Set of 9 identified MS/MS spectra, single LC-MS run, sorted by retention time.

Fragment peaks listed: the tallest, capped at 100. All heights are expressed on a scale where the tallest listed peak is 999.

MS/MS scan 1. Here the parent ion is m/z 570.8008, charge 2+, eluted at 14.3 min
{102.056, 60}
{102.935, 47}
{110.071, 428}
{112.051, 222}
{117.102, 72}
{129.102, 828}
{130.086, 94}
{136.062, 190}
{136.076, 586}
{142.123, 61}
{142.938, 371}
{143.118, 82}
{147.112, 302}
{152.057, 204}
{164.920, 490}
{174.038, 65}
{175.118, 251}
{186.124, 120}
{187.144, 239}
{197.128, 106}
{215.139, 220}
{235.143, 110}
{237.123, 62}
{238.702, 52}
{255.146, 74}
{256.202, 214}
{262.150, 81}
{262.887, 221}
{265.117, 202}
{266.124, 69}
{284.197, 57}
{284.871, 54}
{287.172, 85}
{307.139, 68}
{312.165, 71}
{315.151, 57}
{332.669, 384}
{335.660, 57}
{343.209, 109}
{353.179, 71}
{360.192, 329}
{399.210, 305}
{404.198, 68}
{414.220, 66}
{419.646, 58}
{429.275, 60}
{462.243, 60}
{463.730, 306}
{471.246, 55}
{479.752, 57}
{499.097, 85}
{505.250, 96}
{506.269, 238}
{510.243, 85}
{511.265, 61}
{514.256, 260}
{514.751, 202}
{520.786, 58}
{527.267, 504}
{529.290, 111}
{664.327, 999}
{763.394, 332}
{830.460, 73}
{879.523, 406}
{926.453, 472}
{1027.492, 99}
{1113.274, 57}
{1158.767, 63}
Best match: ITYVHQHSR
ID confidence: confident, 99%
Share of listed intensity explained: 50% | Source protein: DNA replication licensing factor MCM7 (MCM7, P33993) | Protein positions: 537-545 | Protein's organism: Homo sapiens | Observed mass: 1139.587 Da | Order not shown by the fragments: none
Assigned peaks: 175.118 = y1, 262.150 = y2, 399.210 = y3, 527.267 = y4, 664.327 = y5, 332.669 = y5^2, 763.394 = y6, 926.453 = y7, 463.730 = y7^2, 514.256 = y8^2, 215.139 = b2, 510.243 = y4-NH3, 505.250 = y8-H2O^2, 197.128 = b2-H2O, 360.192 = b3-H2O, 187.144 = a2, 237.123 = internal TY-CO, 265.117 = internal TY, 266.124 = internal HQ, 110.071 = H immonium, 136.076 = Y immonium

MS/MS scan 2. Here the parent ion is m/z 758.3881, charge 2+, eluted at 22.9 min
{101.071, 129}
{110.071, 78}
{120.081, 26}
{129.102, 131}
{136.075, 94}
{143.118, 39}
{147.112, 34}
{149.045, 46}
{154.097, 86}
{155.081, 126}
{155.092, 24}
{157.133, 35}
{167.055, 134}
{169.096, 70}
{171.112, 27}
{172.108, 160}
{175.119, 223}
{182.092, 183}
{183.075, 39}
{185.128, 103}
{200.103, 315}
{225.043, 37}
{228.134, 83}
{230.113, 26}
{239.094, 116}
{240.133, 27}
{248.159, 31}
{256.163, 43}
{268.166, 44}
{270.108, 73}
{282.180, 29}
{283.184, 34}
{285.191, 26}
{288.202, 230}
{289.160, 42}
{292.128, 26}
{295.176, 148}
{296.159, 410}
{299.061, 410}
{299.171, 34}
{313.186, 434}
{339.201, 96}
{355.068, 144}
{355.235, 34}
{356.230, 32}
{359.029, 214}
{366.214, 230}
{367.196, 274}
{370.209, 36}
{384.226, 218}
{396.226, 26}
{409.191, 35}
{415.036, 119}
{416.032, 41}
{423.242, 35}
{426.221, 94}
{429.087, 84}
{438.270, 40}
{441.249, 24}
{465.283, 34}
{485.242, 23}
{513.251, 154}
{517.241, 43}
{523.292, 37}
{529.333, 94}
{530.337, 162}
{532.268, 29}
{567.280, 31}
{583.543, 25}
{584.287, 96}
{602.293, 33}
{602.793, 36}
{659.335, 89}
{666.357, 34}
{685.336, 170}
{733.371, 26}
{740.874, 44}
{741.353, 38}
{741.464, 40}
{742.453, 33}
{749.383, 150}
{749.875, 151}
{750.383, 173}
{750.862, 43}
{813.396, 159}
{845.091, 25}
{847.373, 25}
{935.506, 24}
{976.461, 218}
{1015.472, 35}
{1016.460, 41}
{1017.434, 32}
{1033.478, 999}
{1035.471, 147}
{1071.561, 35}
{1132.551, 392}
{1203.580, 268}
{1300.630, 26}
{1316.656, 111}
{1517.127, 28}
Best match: QALAVGYQTASHNR
ID confidence: confident, 99%
Share of listed intensity explained: 65% | Source protein: YEATS domain-containing protein 2 (YEATS2, Q9ULM3) | Protein positions: 1374-1387 | Protein's organism: Homo sapiens | Observed mass: 1514.762 Da | Order not shown by the fragments: Q1-A2
Assigned peaks: 175.119 = y1, 289.160 = y2, 426.221 = y3, 513.251 = y4, 584.287 = y5, 685.336 = y6, 813.396 = y7, 976.461 = y8, 1033.478 = y9, 517.241 = y9^2, 1132.551 = y10, 1203.580 = y11, 602.293 = y11^2, 1316.656 = y12, 200.103 = b2, 313.186 = b3, 384.226 = b4, 409.191 = y3-NH3, 1015.472 = y9-H2O, 1016.460 = y9-NH3, 182.092 = b2-H2O, 183.075 = b2-NH3, 295.176 = b3-H2O, 296.159 = b3-NH3, 366.214 = b4-H2O, 367.196 = b4-NH3, 465.283 = b5-H2O, 523.292 = b6-NH3, 101.071 = a1, 172.108 = a2, 285.191 = a3, 356.230 = a4, 749.383 = precursor-H2O^2, 749.875 = precursor-NH3^2, 143.118 = internal AV-CO, 157.133 = internal AL-CO, 171.112 = internal AV, 185.128 = internal AL, 228.134 = internal AVG, 230.113 = internal QT, 256.163 = internal ALA, 292.128 = internal YQ, 355.235 = internal ALAV, 110.071 = H immonium, 136.075 = Y immonium, 602.793 = y11^2 isotope, 750.383 = precursor-NH3^2 isotope

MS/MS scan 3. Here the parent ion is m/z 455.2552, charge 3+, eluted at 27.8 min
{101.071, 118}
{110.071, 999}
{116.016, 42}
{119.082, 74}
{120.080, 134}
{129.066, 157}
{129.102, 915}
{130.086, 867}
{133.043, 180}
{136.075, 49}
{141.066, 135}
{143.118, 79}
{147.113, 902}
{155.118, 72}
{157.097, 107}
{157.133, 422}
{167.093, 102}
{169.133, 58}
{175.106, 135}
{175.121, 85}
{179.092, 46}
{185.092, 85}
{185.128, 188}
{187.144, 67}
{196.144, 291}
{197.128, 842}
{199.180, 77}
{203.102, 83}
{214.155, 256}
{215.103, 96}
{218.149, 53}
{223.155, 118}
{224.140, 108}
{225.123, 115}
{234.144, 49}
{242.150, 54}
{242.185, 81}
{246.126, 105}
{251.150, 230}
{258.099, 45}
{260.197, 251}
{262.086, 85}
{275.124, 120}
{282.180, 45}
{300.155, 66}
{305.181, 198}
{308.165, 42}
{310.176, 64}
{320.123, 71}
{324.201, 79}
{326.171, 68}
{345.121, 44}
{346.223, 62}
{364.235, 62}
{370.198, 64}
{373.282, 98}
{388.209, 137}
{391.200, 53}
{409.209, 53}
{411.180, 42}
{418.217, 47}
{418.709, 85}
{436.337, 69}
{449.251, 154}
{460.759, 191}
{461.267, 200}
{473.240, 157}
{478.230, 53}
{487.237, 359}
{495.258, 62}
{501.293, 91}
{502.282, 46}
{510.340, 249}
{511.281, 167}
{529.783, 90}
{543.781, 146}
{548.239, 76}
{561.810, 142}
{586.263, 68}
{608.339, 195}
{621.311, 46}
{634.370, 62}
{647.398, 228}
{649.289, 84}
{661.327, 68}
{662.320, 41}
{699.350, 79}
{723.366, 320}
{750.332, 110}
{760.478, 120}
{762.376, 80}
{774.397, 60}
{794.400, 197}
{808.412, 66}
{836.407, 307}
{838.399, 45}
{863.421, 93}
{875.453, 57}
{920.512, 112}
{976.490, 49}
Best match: QLTTC(+57.02)IHHIIK
ID confidence: confident, 99%
Share of listed intensity explained: 58% | Source protein: Importin-7 (IPO7, O95373) | Protein positions: 109-119 | Protein's organism: Homo sapiens | Observed mass: 1362.744 Da | Order not shown by the fragments: Q1-L2
Assigned peaks: 147.113 = y1, 260.197 = y2, 373.282 = y3, 187.144 = y3^2, 510.340 = y4, 647.398 = y5, 324.201 = y5^2, 760.478 = y6, 920.512 = y7, 460.759 = y7^2, 511.281 = y8^2, 561.810 = y9^2, 242.150 = b2, 129.102 = y1-H2O, 130.086 = y1-NH3, 242.185 = y2-H2O, 502.282 = y8-H2O^2, 224.140 = b2-H2O, 225.123 = b2-NH3, 326.171 = b3-NH3, 586.263 = b5-H2O, 699.350 = b6-H2O, 836.407 = b7-H2O, 418.709 = b7-H2O^2, 487.237 = b8-H2O^2, 543.781 = b9-H2O^2, 101.071 = a1, 214.155 = a2, 449.251 = precursor-H2O^3, 175.106 = internal TT-CO, 185.092 = internal TT-H2O, 203.102 = internal TT, 223.155 = internal IH-CO, 251.150 = internal IH, 262.086 = internal TC(+57.02), 275.124 = internal HH, 364.235 = internal HII, 388.209 = internal IHH, 411.180 = internal C(+57.02)IH, 501.293 = internal IHHI, 548.239 = internal C(+57.02)IHH, 110.071 = H immonium, 133.043 = C(cam) immonium

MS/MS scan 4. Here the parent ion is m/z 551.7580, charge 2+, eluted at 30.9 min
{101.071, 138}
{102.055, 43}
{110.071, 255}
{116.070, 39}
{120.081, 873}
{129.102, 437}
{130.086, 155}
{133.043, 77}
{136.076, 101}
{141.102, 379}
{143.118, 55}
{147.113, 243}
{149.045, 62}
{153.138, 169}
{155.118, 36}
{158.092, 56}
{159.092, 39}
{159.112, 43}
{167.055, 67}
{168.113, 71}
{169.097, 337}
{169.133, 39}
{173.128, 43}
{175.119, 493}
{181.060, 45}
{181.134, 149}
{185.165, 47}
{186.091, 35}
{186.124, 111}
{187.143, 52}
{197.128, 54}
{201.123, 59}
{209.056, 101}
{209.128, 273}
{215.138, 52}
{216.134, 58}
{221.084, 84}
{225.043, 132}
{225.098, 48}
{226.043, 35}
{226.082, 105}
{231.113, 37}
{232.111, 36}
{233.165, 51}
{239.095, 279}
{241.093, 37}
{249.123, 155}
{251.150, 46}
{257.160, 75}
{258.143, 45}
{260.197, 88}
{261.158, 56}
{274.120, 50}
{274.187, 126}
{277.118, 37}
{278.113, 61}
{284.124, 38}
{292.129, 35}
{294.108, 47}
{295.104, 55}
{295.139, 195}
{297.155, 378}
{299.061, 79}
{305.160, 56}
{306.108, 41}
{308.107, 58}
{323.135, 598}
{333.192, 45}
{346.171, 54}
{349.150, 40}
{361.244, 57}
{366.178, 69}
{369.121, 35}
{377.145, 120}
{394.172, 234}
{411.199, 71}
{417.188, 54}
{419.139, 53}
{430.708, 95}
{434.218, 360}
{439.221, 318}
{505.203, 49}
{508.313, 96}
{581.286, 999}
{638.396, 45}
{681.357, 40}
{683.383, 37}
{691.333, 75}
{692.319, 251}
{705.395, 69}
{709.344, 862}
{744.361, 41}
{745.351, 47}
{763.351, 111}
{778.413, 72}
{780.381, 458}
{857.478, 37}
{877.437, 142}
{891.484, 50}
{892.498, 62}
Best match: (-17.03)-QNPAQFC(+57.02)VR
ID confidence: confident, 99%
Share of listed intensity explained: 60% | Source protein: Reticulophagy regulator 2 (RETREG2, Q8NC44) | Protein positions: 181-189 | Protein's organism: Homo sapiens | Observed mass: 1101.501 Da | Order not shown by the fragments: Q1-N2
Assigned peaks: 175.119 = y1, 274.187 = y2, 434.218 = y3, 581.286 = y4, 709.344 = y5, 780.381 = y6, 877.437 = y7, 439.221 = y7^2, 226.082 = b2, 323.135 = b3, 394.172 = b4, 158.092 = y1-NH3, 257.160 = y2-NH3, 417.188 = y3-NH3, 692.319 = y5-NH3, 763.351 = y6-NH3, 430.708 = y7-NH3^2, 209.056 = b2-NH3, 306.108 = b3-NH3, 377.145 = b4-NH3, 505.203 = b5-NH3, 295.139 = a3, 366.178 = a4, 141.102 = internal PA-CO, 169.097 = internal PA, 297.155 = internal PAQ, 308.107 = internal FC(+57.02), 411.199 = internal NPAQ, 101.071 = Q immonium, 120.081 = F immonium, 133.043 = C(cam) immonium

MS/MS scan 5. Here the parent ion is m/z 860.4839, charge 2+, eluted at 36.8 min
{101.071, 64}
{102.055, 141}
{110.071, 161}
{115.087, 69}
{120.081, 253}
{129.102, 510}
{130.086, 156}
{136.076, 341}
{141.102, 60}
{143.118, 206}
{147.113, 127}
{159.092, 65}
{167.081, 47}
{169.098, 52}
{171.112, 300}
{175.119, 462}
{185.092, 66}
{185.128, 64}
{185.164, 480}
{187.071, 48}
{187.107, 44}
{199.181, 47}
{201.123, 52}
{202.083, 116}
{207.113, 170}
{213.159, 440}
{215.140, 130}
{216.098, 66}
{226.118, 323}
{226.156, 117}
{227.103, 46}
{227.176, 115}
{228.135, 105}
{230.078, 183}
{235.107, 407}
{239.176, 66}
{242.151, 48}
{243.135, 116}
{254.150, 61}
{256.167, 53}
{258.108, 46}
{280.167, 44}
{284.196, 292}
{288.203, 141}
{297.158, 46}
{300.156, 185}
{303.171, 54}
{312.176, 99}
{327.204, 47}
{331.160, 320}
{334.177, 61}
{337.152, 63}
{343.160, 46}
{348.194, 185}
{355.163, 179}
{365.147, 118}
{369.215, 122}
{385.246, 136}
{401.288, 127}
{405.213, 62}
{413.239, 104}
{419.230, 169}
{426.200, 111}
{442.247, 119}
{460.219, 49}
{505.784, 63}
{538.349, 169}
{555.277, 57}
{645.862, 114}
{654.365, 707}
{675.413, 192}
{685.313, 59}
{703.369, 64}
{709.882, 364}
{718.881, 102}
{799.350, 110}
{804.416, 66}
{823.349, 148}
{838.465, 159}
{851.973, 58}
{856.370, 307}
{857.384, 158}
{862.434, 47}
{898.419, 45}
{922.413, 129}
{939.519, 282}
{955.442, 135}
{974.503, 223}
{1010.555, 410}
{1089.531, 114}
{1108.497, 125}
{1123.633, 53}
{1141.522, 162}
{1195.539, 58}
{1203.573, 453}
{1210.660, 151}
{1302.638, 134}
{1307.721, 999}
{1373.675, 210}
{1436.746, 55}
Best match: IGIEPSLATYHHIIR
ID confidence: confident, 99%
Share of listed intensity explained: 41% | Source protein: Small ribosomal subunit protein mS39 (PTCD3, Q96EY7) | Protein positions: 363-377 | Protein's organism: Homo sapiens | Observed mass: 1718.953 Da | Order not shown by the fragments: I1-G2
Assigned peaks: 175.119 = y1, 288.203 = y2, 401.288 = y3, 538.349 = y4, 675.413 = y5, 838.465 = y6, 939.519 = y7, 1010.555 = y8, 505.784 = y8^2, 1123.633 = y9, 1210.660 = y10, 1307.721 = y11, 654.365 = y11^2, 1436.746 = y12, 718.881 = y12^2, 171.112 = b2, 284.196 = b3, 413.239 = b4, 645.862 = y11-NH3^2, 709.882 = y12-H2O^2, 143.118 = a2, 385.246 = a4, 851.973 = precursor-NH3^2, 300.156 = internal GIE, 369.215 = internal PSLA, 102.055 = E immonium, 110.071 = H immonium, 136.076 = Y immonium

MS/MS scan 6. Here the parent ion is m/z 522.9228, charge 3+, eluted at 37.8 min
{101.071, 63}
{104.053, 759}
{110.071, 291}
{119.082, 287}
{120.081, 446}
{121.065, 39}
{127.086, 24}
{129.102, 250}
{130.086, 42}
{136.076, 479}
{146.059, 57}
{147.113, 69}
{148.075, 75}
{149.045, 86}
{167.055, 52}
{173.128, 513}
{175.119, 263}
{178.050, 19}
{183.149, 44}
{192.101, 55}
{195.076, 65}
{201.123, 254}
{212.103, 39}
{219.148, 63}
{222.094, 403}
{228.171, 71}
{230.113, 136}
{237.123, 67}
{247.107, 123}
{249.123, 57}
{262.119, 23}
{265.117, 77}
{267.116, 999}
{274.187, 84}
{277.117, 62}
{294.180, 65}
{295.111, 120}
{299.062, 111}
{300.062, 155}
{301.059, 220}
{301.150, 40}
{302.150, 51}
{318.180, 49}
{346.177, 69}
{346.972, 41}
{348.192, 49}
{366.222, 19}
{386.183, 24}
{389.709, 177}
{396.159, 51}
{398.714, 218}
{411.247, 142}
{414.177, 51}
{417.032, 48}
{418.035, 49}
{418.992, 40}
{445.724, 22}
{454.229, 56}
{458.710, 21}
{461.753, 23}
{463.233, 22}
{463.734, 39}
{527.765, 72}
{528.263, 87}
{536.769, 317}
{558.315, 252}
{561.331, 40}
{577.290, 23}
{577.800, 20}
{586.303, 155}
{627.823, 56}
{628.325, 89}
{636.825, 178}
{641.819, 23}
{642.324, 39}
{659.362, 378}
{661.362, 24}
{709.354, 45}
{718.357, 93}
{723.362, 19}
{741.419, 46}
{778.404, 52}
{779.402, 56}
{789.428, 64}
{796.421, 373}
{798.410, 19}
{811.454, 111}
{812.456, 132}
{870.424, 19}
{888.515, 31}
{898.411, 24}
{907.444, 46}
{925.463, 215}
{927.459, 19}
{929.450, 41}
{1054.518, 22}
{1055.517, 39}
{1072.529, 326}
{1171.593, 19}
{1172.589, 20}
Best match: MYTVFEHTFHVR
ID confidence: confident, 99%
Share of listed intensity explained: 68% | Source protein: Glycine--tRNA ligase (GARS1, P41250) | Protein positions: 585-596 | Protein's organism: Homo sapiens | Observed mass: 1565.747 Da | Order not shown by the fragments: none
Assigned peaks: 175.119 = y1, 274.187 = y2, 411.247 = y3, 558.315 = y4, 659.362 = y5, 796.421 = y6, 398.714 = y6^2, 925.463 = y7, 463.233 = y7^2, 1072.529 = y8, 536.769 = y8^2, 1171.593 = y9, 586.303 = y9^2, 636.825 = y10^2, 718.357 = y11^2, 295.111 = b2, 396.159 = b3, 778.404 = y6-H2O, 779.402 = y6-NH3, 389.709 = y6-H2O^2, 907.444 = y7-H2O, 454.229 = y7-H2O^2, 1054.518 = y8-H2O, 527.765 = y8-H2O^2, 627.823 = y10-H2O^2, 709.354 = y11-H2O^2, 267.116 = a2, 173.128 = internal TV-CO, 201.123 = internal TV, 237.123 = internal YT-CO, 247.107 = internal YT-H2O, 249.123 = internal TF, 265.117 = internal YT, 277.117 = internal FE, 348.192 = internal TVF, 386.183 = internal HTF, 414.177 = internal FEH, 104.053 = M immonium, 110.071 = H immonium, 120.081 = F immonium, 136.076 = Y immonium, 528.263 = y8-H2O^2 isotope, 1172.589 = y9 isotope

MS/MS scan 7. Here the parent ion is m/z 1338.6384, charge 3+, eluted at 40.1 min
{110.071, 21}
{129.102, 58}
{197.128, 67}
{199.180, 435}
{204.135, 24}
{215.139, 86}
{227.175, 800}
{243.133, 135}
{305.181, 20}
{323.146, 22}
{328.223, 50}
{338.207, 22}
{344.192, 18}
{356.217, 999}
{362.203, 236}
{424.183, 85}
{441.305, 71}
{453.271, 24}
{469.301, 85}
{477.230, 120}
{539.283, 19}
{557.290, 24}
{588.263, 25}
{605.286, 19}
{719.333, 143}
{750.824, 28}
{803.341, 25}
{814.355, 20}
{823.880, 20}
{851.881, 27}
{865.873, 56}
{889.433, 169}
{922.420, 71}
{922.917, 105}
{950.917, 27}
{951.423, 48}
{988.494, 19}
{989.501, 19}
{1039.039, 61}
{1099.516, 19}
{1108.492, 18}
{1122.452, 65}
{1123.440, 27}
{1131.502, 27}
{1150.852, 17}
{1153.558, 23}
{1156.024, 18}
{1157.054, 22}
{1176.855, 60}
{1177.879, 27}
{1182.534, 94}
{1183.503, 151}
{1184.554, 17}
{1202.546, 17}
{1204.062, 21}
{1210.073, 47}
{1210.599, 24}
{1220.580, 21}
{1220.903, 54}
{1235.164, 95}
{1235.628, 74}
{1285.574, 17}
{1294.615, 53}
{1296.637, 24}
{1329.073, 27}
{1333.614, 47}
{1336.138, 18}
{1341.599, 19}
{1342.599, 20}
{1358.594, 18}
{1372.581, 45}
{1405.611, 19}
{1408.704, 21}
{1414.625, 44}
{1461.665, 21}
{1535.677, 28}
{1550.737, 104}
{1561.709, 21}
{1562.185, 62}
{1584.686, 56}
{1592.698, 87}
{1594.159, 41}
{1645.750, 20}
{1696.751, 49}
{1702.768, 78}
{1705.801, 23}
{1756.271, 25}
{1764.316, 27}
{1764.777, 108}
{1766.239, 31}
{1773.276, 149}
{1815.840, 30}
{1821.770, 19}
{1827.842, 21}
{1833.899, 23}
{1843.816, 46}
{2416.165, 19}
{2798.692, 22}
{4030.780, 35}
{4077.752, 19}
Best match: ILEIPGPGDNQHFGDLHQTELGPSGAGC(+57.02)QVGINQN(+0.98)GTGK
ID confidence: probable, 90%
Share of listed intensity explained: 63% | Source protein: Enhancer of mRNA-decapping protein 3 (EDC3, Q96F86) | Protein positions: 64-102 | Protein's organism: Homo sapiens | Observed mass: 4012.893 Da | Order not shown by the fragments: P5-D9, N10-L16, H17-E20, P23-S24, G25-A26, G27-Q29, G31-I32, G38-K39
Assigned peaks: 204.135 = y2, 305.181 = y3, 362.203 = y4, 477.230 = y5, 605.286 = y6, 719.333 = y7, 889.433 = y9, 988.494 = y10, 1333.614 = y13, 1461.665 = y15, 1645.750 = y17, 1702.768 = y18, 851.881 = y18^2, 1815.840 = y19, 1156.024 = y23^2, 1561.709 = y30^2, 1773.276 = y35^2, 227.175 = b2, 356.217 = b3, 469.301 = b4, 129.102 = y1-H2O, 344.192 = y4-H2O, 588.263 = y6-NH3, 1204.062 = y24-NH3^2, 1764.316 = y35-H2O^2, 1764.777 = y35-NH3^2, 338.207 = b3-H2O, 989.501 = b10-NH3, 1296.637 = b25-H2O^2, 199.180 = a2, 328.223 = a3, 441.305 = a4, 215.139 = internal LE-CO, 243.133 = internal LE, 424.183 = internal PGPGD, 453.271 = internal LEIP, 110.071 = H immonium

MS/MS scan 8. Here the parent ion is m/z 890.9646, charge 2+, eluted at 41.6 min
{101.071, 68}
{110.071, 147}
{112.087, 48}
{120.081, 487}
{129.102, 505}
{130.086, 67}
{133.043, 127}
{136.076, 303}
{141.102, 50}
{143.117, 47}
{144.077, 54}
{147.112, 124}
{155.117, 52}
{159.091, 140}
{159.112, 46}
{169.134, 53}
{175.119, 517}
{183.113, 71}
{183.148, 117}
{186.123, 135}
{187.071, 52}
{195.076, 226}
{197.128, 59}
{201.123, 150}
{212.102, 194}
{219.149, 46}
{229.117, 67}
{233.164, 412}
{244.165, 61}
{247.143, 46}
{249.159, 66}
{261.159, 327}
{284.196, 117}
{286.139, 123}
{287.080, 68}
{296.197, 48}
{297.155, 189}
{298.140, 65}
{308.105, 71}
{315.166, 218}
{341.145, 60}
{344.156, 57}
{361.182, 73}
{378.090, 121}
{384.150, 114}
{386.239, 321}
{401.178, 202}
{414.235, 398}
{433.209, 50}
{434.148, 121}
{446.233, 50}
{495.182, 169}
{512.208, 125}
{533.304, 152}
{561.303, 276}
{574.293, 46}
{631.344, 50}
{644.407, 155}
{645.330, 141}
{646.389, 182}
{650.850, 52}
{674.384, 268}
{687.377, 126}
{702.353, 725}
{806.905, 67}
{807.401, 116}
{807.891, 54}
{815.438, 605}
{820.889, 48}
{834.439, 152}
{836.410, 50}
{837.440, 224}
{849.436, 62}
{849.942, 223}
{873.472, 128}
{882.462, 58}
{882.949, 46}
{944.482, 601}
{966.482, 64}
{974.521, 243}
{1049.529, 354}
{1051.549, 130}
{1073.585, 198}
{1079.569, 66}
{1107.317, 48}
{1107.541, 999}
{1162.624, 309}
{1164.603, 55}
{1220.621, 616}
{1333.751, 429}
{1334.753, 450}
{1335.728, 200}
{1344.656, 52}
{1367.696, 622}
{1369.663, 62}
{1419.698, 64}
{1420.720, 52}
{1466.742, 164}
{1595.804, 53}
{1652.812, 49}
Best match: KGEVFLYEIGGNIGER
ID confidence: confident, 99%
Share of listed intensity explained: 57% | Source protein: Rho GTPase-activating protein 18 (ARHGAP18, Q8N392) | Protein positions: 621-636 | Protein's organism: Homo sapiens | Observed mass: 1779.915 Da | Order not shown by the fragments: G11-I13, G14-E15
Assigned peaks: 175.119 = y1, 361.182 = y3, 645.330 = y6, 702.353 = y7, 815.438 = y8, 944.482 = y9, 1107.541 = y10, 1220.621 = y11, 1367.696 = y12, 1466.742 = y13, 1595.804 = y14, 1652.812 = y15, 186.123 = b2, 315.166 = b3, 414.235 = b4, 561.303 = b5, 674.384 = b6, 837.440 = b7, 966.482 = b8, 1079.569 = b9, 1420.720 = b13, 344.156 = y3-NH3, 297.155 = b3-H2O, 298.140 = b3-NH3, 386.239 = a4, 533.304 = a5, 646.389 = a6, 882.462 = precursor-NH3^2, 187.071 = internal GE, 201.123 = internal EV-CO, 219.149 = internal VF-CO, 229.117 = internal EV, 233.164 = internal FL-CO, 247.143 = internal VF, 261.159 = internal FL, 286.139 = internal GEV, 433.209 = internal GEVF, 112.087 = R-NH3 immonium, 120.081 = F immonium, 136.076 = Y immonium

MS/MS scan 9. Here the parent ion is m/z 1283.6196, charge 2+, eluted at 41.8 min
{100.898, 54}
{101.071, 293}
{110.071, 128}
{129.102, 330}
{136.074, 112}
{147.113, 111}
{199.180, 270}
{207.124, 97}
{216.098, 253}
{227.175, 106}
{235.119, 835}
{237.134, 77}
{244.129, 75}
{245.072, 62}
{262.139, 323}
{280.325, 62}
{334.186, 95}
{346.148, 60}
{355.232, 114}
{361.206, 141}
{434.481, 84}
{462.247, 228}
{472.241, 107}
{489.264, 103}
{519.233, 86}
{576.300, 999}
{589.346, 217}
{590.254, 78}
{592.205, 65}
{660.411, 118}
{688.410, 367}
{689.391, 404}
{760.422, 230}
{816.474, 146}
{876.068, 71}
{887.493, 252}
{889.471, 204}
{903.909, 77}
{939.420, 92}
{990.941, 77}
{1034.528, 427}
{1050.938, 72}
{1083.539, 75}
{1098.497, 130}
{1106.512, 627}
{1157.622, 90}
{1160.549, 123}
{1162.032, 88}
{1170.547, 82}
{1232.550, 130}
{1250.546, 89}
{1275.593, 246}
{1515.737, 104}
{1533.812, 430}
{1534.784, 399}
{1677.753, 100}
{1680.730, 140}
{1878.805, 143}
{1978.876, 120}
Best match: LIQPHVQASNNC(+57.02)WEEAISQVDK
ID confidence: confident, 99%
Share of listed intensity explained: 69% | Source protein: Vezatin (VEZT, Q9HBM0) | Protein positions: 477-498 | Protein's organism: Homo sapiens | Observed mass: 2565.225 Da | Order not shown by the fragments: P4-H5, S9-E14
Assigned peaks: 147.113 = y1, 262.139 = y2, 361.206 = y3, 489.264 = y4, 576.300 = y5, 689.391 = y6, 760.422 = y7, 889.471 = y8, 1878.805 = y16, 1106.512 = y19^2, 1170.547 = y20^2, 227.175 = b2, 355.232 = b3, 589.346 = b5, 688.410 = b6, 816.474 = b7, 887.493 = b8, 1677.753 = b14, 903.909 = b15^2, 939.420 = b16^2, 129.102 = y1-H2O, 244.129 = y2-H2O, 472.241 = y4-NH3, 1162.032 = y20-NH3^2, 199.180 = a2, 207.124 = internal PH-CO, 216.098 = internal SQ, 235.119 = internal PH, 237.134 = internal HV, 334.186 = internal PHV, 462.247 = internal QPHV, 101.071 = Q immonium, 110.071 = H immonium

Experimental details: Organism: Homo sapiens. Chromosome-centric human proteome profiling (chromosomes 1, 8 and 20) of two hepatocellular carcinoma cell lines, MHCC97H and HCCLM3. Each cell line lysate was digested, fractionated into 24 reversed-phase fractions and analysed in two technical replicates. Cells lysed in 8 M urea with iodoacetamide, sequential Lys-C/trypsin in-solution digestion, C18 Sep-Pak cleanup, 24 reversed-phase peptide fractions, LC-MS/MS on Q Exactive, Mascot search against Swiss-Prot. Conditions of this sample: run type: fraction series; strain: MHCC97H; material: cells; health: hepatocellular carcinoma; method: Q Exactive, data-dependent LC-MS/MS. Acquired with HCD fragmentation.